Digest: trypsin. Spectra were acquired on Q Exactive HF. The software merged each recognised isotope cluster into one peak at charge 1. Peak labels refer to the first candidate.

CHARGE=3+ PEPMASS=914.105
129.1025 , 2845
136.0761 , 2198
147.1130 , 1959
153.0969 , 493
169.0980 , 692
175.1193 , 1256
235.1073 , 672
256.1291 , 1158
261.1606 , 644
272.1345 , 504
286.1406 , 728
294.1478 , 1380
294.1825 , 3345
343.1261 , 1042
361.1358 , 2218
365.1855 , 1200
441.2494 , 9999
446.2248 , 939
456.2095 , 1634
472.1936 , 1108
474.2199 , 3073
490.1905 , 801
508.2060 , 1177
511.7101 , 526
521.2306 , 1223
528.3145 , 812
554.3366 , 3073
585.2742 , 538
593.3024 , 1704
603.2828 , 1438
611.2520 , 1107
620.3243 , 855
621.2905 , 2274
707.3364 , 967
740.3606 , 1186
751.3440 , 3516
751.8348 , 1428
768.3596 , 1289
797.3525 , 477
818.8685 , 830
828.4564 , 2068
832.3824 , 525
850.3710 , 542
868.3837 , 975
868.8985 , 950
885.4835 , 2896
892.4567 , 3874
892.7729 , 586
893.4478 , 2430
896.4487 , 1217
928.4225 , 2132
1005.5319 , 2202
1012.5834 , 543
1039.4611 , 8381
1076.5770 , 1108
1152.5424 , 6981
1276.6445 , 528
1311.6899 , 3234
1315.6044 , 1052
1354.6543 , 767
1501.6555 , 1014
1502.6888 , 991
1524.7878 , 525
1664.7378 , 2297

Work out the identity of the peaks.
129.1025	y(1)-18
136.0761	imm Y
147.1130	y(1)
235.1073	int YA
272.1345	b(2)
294.1478	y(2)
365.1855	y(3)
456.2095	b(8)(2+)
511.7101	b(9)-17(2+)
528.3145	y(5)-64
611.2520	b(5)
620.3243	y(11)(2+)
707.3364	y(6)
751.3440	b(13)(2+)
797.3525	b(7)
828.4564	y(8)-64
868.3837	b(15)(2+)
892.4567	y(8)
892.7729	p-64(3+)
1005.5319	y(9)
1012.5834	y(10)-64
1039.4611	b(9)
1076.5770	y(10)
1152.5424	b(10)
1315.6044	b(11)
1354.6543	y(12)
1501.6555	b(13)
1664.7378	b(14)

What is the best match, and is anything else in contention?
RDHSDVSNQLYAN(+0.98)YAIGKDVQAM(+15.99)K
Estimated confidence: 0.99